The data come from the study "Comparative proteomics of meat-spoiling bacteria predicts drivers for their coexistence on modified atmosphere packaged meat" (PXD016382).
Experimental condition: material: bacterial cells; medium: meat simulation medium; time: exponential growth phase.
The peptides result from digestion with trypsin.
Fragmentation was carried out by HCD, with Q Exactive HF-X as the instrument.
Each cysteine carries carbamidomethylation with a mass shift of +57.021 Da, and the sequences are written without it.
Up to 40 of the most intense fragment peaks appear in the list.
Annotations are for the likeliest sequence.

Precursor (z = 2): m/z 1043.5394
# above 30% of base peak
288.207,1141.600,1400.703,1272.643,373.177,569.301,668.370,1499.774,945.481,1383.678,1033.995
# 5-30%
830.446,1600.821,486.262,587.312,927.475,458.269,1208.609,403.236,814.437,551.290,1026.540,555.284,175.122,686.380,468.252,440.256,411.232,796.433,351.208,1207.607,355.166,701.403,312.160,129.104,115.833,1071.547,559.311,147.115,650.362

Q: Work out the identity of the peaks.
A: 175.122 [y1]; 288.207 [y2]; 403.236 [y3]; 701.403 [y6]; 830.446 [y7]; 1272.643 [y11]; 1400.703 [y12]; 1499.774 [y13]; 1600.821 [y14]; 373.177 [b4]; 486.262 [b5]; 587.312 [b6]; 686.380 [b7]; 814.437 [b8]; 945.481 [b9]; 1141.600 [b11]; 1383.678 [y12-NH3]; 355.166 [b4-H2O]; 468.252 [b5-H2O]; 569.301 [b6-H2O]; 668.370 [b7-H2O]; 796.433 [b8-H2O]; 927.475 [b9-H2O]; 1026.540 [b10-H2O]; 458.269 [a5]; 312.160 [internal VPD]

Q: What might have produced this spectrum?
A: TGVDLTVQMVPDEQAVDIR
Posterior probability: 98%

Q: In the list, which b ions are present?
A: b4, b5, b6, b7, b8, b9 and b11.

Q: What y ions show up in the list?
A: y1, y2, y3, y6, y7, y11, y12, y13 and y14.